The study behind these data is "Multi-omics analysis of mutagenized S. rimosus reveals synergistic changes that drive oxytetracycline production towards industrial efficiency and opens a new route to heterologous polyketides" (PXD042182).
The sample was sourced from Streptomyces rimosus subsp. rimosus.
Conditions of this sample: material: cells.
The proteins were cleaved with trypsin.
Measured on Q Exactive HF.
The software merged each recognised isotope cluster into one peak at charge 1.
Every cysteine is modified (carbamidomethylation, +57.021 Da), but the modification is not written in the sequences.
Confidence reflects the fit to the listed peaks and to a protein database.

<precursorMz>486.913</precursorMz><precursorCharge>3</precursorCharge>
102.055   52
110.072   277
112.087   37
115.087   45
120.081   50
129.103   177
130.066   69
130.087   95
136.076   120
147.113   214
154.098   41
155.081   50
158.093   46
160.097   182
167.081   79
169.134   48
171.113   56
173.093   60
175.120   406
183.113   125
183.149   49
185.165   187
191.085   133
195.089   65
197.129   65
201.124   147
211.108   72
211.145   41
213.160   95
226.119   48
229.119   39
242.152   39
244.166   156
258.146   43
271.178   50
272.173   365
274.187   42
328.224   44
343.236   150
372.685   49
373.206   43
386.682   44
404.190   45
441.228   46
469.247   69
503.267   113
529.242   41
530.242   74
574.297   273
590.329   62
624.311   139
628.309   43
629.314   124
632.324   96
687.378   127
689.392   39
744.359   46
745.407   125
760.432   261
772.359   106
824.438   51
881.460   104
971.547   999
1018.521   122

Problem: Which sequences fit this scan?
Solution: [Gln->pyro-Glu]-QMVVHGHIAVNDR
ID confidence: 99%
Runners-up: none found

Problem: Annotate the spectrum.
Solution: [(110.072, "imm(H)"), (112.087, "imm(R-NH3)"), (158.093, "y1-NH3"), (175.120, "y1"), (386.682, "b7++"), (404.190, "y3"), (441.228, "y8++"), (574.297, "y5"), (687.378, "y6"), (744.359, "a7"), (772.359, "b7"), (824.438, "y7"), (881.460, "y8"), (1018.521, "y9")]

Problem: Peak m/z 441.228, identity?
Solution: The ion y8++ gives the peak at m/z 441.228; it corresponds to the last 8 residues (GHIAVNDR), charge 2+.